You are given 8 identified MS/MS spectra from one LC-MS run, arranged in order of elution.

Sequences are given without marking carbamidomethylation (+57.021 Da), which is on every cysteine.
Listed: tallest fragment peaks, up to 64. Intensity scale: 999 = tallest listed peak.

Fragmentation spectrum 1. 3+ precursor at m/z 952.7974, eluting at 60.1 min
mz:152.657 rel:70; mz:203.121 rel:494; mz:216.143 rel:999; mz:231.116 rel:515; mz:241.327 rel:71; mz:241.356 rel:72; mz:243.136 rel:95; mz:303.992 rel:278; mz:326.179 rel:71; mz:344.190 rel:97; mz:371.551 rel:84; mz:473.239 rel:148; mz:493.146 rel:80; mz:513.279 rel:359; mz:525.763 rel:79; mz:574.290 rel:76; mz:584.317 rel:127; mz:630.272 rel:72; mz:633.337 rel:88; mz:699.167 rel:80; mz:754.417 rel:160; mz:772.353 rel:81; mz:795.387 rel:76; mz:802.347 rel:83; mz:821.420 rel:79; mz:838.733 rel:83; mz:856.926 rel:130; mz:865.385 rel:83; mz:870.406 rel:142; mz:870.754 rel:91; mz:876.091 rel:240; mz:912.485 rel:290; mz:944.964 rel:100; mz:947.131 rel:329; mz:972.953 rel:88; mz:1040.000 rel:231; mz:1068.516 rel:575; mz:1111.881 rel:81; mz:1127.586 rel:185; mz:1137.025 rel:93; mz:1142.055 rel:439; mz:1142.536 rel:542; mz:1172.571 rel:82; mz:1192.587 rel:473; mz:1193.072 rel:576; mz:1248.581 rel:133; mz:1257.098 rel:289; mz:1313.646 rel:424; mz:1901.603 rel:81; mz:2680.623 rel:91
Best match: MVLETFGGDGHARGDSVSQGTGLAPGSPR (99%)
Organism: Bos taurus | Order taken from the database: M1-V2, G8-H11, R13-D15, S16-V17, S18-Q19, G20-T21, G22-L23, P25-R29
Fragment annotation: {"513.28": "y5", "584.32": "y6 +A", "754.42": "y8 +GL", "912.49": "y10 +GT", "1127.59": "y12 +SQ", "821.42": "y17 2+", "856.93": "y18 2+ +A", "1040.00": "y22 2+", "1068.52": "y23 2+ +G", "1142.06": "y24 2+ +F", "1192.59": "y25 2+ +T", "1257.10": "y26 2+ +E", "1313.65": "y27 2+ +L", "876.09": "y27 3+", "231.12": "b2 +MV", "473.24": "b4 +LE", "574.29": "b5 +T", "772.35": "b15 2+", "865.39": "b17 2+ +SV", "972.95": "b19 2+ +SQ", "1137.03": "b23 2+", "1172.57": "b24 2+ +A", "944.96": "y20-H2O 2+", "1248.58": "y26-NH3 2+", "203.12": "a2", "947.13": "p-NH3 3+", "243.14": "int(LE)"}

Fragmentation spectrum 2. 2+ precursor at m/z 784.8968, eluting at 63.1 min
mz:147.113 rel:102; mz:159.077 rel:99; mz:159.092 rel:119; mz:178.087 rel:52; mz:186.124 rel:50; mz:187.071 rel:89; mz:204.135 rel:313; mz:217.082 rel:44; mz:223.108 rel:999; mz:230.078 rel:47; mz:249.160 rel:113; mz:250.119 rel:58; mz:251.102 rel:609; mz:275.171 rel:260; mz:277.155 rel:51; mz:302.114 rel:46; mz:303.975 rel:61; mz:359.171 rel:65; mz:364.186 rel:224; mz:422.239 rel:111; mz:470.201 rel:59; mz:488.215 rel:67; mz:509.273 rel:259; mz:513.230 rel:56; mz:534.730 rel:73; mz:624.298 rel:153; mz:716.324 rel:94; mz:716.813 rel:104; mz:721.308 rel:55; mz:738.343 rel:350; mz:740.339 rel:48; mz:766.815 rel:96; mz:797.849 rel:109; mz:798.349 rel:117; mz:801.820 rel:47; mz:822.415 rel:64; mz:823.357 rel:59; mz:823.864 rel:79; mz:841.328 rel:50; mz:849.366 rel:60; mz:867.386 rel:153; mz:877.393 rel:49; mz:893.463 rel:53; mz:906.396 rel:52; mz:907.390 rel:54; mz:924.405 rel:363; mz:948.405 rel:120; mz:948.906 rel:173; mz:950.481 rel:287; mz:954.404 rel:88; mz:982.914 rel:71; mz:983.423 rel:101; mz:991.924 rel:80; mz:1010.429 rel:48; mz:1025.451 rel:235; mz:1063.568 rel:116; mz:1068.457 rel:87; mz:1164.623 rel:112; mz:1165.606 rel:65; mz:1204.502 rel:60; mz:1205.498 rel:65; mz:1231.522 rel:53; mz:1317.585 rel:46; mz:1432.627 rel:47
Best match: EAGFTLGASDTTASLK (90%)
Organism: Bos taurus | Order taken from the database: E1-F4, S9-L15
Fragment annotation: {"147.11": "y1 +K", "822.42": "y8", "893.46": "y9 +A", "950.48": "y10 +G", "1063.57": "y11 +L", "1164.62": "y12 +T", "488.22": "b5-H2O"}

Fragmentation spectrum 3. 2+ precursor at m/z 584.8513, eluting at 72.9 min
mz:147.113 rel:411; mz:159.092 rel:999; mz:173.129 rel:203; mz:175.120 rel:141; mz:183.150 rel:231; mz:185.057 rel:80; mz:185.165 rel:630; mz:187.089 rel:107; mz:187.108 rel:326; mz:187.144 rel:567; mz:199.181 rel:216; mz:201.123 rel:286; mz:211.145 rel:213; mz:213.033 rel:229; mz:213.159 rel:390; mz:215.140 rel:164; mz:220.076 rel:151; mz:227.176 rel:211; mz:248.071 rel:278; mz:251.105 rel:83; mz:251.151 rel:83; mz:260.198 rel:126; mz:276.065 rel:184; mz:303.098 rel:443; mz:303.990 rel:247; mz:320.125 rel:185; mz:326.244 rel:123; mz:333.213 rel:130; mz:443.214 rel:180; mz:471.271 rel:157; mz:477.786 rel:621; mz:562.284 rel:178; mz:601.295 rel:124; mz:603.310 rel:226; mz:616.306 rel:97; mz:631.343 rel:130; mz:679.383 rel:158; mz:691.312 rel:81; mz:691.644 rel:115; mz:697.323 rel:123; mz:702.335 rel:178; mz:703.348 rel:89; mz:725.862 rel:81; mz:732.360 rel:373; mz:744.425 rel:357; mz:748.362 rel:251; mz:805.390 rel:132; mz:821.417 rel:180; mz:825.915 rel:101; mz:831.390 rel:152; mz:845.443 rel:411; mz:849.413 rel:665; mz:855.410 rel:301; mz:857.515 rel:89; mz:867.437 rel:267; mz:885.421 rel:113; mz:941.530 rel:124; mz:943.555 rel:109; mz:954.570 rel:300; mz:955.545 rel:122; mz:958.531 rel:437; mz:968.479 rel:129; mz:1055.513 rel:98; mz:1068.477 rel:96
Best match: TLPLLENQIK (99%)
Organism: Bos taurus | Order taken from the database: T1-L2, E6-Q8
Fragment annotation: {"147.11": "y1 +K", "260.20": "y2 +I", "631.34": "y5 +ENQ", "744.43": "y6 +L", "857.52": "y7 +L", "954.57": "y8 +P", "477.79": "y8 2+", "215.14": "b2 +TL", "187.14": "a2"}
Probably co-isolated: LVILEGELER, 2+, precursor 585.84. Ions: y1 175.12, b2 213.16, b3 326.24, y5 603.31, y6 732.36, y7 845.44

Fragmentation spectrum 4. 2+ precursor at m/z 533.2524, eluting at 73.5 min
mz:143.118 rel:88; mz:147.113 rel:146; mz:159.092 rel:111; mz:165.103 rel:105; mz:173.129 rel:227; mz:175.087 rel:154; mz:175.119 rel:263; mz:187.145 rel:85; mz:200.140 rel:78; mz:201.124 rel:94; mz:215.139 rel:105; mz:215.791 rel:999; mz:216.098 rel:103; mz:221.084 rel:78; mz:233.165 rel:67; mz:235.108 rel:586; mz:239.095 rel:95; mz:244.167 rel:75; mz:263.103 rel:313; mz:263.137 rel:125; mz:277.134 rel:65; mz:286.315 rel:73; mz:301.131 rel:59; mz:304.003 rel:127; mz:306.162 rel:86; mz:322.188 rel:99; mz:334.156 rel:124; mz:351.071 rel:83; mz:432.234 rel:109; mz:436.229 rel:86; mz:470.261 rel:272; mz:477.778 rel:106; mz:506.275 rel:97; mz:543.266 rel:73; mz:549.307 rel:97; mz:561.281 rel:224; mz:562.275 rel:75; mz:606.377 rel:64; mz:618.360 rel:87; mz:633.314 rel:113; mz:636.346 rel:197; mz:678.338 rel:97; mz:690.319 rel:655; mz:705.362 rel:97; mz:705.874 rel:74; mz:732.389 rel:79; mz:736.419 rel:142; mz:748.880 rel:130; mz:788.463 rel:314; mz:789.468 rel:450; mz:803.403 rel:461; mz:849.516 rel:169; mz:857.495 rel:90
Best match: DFIEEAWR (99%)
Organism: Bos taurus | Order taken from the database: D1-F2, A6-W7
Fragment annotation: {"175.12": "y1 +R", "432.23": "y3 +AW", "561.28": "y4 +E", "690.32": "y5 +E", "803.40": "y6 +I", "263.10": "b2 +DF", "543.27": "y4-H2O", "235.11": "a2", "159.09": "imm(W)"}

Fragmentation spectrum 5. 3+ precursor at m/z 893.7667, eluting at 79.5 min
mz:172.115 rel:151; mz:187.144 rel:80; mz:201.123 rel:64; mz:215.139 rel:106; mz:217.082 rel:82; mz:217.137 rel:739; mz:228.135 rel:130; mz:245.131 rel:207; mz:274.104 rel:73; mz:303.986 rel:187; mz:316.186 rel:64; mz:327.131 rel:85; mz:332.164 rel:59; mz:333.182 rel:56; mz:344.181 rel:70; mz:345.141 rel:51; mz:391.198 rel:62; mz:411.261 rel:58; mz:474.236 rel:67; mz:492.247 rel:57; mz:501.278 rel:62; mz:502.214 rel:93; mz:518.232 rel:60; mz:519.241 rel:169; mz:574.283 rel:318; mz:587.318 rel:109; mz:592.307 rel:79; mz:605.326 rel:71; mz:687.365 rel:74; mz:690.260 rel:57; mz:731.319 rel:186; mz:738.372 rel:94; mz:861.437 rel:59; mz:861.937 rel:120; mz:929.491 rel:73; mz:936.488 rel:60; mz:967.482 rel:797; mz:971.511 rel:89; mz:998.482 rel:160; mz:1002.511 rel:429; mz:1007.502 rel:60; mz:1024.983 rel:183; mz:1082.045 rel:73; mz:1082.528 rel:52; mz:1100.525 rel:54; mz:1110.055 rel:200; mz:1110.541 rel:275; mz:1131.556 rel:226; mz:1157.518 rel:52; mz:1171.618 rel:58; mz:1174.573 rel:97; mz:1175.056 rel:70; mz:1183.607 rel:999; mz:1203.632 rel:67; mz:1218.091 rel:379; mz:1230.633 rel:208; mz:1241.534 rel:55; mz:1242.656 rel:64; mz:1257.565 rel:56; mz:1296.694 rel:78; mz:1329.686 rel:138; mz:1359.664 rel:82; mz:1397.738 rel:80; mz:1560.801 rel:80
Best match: MISEGLDPDLLERPDAPVPDGEGEK (90%)
Organism: Bos taurus | Order taken from the database: M1-I2, P8-D9, L10-D15, A16-V18, P19-D20, G21-E22, G23-K25
Fragment annotation: {"333.18": "y3 +GEK", "519.24": "y5 +GE", "731.32": "y7 +PD", "998.48": "y10 +APV", "861.44": "y16 2+", "967.48": "y18 2+ +PD", "1024.98": "y19 2+ +D", "1110.06": "y21 2+ +GL", "1174.57": "y22 2+ +E", "1218.09": "y23 2+ +S", "245.13": "b2 +MI", "332.16": "b3 +S", "518.23": "b5 +EG", "502.21": "y5-NH3", "1100.53": "b21-H2O 2+", "217.14": "a2", "274.10": "int(SEG)", "861.94": "y16 2+ isotope"}
Probably co-isolated: VQYTLPDGSTLNVGPAR, 2+, precursor 894.47. Ions: b2 228.14, b3 391.20, b4 492.25, y12 1183.61, y13 1296.69, y14 1397.74, y15 1560.80

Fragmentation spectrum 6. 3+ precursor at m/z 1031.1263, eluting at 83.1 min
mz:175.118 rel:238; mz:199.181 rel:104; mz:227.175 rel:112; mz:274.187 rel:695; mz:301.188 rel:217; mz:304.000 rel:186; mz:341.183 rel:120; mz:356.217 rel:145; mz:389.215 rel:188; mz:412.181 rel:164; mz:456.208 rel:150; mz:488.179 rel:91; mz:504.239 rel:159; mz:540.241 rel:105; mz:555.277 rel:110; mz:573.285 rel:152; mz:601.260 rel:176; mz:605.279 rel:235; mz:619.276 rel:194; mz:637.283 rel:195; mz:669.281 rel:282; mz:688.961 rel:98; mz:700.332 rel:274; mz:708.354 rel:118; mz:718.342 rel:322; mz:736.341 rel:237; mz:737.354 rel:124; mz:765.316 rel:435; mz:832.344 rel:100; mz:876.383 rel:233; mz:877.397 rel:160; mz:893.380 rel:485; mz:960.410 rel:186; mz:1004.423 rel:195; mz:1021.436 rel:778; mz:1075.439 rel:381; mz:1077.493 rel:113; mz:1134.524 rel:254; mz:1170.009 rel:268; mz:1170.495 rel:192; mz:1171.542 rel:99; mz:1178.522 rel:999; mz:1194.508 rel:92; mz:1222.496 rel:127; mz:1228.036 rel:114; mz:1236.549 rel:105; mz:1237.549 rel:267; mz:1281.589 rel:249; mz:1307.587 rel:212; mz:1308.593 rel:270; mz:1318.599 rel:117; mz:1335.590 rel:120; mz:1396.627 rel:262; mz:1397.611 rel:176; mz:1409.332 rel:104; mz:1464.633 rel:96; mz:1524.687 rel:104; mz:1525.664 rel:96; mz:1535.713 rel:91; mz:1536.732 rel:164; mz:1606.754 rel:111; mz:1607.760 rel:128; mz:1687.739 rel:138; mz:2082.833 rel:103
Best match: YDGSTIVPGEQGAEYQDFIQQCTDDVR (99%)
Organism: Bos taurus | Order taken from the database: D2-I6, P8-E14
Fragment annotation: {"175.12": "y1 +R", "274.19": "y2 +V", "389.22": "y3 +D", "504.24": "y4 +D", "605.28": "y5 +T", "765.32": "y6 +C", "893.38": "y7 +Q", "1021.44": "y8 +Q", "1134.52": "y9 +I", "1281.59": "y10 +F", "1396.63": "y11 +D", "1524.69": "y12 +Q", "1687.74": "y13 +Y", "1178.52": "y20 2+", "1228.04": "y21 2+ +V", "1464.63": "y26 2+", "637.28": "b6", "736.34": "b7 +V", "1004.42": "y8-NH3", "1170.01": "y20-NH3 2+", "619.28": "b6-H2O", "718.34": "b7-H2O", "708.35": "a7", "412.18": "int(PGEQ)", "540.24": "int(PGEQGA)"}

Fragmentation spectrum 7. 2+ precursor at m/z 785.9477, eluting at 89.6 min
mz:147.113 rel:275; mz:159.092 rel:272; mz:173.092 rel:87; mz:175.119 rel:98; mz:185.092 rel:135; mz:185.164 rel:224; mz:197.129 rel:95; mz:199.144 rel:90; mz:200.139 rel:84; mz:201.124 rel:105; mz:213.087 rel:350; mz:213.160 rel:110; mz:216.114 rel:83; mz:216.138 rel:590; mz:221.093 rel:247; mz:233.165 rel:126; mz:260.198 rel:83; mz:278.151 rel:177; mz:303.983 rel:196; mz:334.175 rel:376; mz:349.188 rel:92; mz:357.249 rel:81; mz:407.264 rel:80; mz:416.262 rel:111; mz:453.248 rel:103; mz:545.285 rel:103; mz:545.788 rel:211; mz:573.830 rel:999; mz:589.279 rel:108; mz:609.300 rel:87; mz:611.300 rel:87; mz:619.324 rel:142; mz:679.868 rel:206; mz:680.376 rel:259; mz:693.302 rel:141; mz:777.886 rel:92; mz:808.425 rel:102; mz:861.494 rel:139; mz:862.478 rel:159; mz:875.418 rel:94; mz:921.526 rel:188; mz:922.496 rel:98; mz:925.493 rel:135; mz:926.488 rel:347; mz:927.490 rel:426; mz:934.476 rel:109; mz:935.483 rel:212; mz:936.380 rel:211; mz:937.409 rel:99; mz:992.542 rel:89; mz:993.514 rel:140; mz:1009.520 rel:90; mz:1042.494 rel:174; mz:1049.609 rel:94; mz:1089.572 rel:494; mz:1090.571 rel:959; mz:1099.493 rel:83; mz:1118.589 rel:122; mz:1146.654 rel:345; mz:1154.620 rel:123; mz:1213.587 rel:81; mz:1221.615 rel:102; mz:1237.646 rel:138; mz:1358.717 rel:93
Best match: VLPDPGATSNLVFLK (99%)
Organism: Bos taurus | Order taken from the database: V1-L2, P3-D4, G6-A7, T8-V12
Fragment annotation: {"147.11": "y1 +K", "260.20": "y2 +L", "407.26": "y3 +F", "921.53": "y8", "1049.61": "y10 +GA", "1146.65": "y11 +P", "573.83": "y11 2+", "1358.72": "y13 +PD", "679.87": "y13 2+", "213.16": "b2 +VL", "934.48": "b10-H2O", "185.16": "a2"}

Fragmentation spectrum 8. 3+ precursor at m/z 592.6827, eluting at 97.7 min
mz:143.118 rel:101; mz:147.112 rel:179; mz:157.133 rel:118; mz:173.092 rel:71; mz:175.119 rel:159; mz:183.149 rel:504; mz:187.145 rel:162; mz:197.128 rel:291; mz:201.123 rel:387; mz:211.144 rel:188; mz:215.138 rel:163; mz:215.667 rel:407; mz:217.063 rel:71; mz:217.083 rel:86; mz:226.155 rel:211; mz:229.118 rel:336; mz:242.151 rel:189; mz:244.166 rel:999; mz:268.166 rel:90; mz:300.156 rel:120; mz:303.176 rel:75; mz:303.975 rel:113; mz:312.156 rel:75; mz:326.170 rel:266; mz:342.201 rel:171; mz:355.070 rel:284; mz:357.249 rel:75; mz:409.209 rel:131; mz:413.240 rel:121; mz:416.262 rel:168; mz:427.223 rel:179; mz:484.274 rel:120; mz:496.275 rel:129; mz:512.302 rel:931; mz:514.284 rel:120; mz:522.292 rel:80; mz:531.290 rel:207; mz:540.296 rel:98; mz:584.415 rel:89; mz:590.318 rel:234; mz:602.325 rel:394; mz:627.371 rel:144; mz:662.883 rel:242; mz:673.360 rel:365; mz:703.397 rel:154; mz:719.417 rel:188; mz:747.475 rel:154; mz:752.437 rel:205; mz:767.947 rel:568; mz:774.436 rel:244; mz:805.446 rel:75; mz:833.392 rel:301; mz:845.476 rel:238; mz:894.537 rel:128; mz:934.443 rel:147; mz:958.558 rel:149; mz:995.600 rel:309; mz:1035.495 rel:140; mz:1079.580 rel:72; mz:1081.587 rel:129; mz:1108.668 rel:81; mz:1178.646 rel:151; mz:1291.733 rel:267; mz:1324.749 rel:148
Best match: GALPLDTITFYKVIPK (99%)
Organism: Bos taurus | Order taken from the database: G1-L3, D6-T7, K12-V13
Fragment annotation: {"147.11": "y1 +K", "244.17": "y2 +P", "357.25": "y3 +I", "584.42": "y5 +KV", "747.48": "y6 +Y", "894.54": "y7 +F", "995.60": "y8 +T", "1108.67": "y9 +I", "1324.75": "y11 +DT", "662.88": "y11 2+", "719.42": "y12 2+ +L", "767.95": "y13 2+ +P", "512.30": "y13 3+", "242.15": "b3 +GAL", "226.16": "y2-H2O", "326.17": "int(PLD)"}
Probably co-isolated: LTAIDILTTCAADIQR, 3+, precursor 592.32. Ions: y1 175.12, b2 215.14, y2 303.18, y3 416.26, b5 514.28, y4 531.29, y5 602.33, b6 627.37, y6 673.36, y7 833.39, y8 934.44

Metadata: Taxonomy: Bos taurus. Digestion was done with trypsin. The measurements used Q Exactive as the mass spectrometer and HCD for fragmentation.